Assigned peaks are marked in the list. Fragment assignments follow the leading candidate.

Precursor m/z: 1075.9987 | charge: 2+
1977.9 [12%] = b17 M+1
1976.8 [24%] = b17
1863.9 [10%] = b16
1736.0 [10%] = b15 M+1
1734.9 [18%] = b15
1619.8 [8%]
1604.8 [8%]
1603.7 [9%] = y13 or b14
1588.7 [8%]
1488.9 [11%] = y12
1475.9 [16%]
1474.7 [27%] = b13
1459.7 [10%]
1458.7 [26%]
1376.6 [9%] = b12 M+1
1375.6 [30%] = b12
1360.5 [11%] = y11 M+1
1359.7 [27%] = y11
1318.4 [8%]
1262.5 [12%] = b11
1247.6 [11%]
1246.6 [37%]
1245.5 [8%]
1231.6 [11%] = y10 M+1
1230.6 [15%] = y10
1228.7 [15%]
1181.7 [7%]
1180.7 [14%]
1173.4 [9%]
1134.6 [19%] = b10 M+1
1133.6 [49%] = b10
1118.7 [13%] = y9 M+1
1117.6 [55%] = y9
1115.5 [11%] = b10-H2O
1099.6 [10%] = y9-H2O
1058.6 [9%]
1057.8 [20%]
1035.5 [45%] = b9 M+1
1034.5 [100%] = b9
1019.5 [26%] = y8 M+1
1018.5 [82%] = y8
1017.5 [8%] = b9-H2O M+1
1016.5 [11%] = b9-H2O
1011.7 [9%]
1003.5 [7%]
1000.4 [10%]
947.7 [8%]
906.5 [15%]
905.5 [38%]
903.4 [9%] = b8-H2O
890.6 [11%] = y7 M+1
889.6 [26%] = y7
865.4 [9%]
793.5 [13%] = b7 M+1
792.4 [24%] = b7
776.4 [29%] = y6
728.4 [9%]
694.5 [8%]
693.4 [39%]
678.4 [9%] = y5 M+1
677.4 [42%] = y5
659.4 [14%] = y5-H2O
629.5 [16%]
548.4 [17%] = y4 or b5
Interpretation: ADM[+15.9949]VDDEELVELVEMEIR
Probability: 0.99
Modified residues: oxidation on M3
Chemical formula: C89H147N21O36S2
Calculated mass: 2149.9759 Da
Order not fixed by the main ion series: A1-D6, E14-M15

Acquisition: Digestion enzyme: trypsin. Fragment tolerance: 0.5 m/z.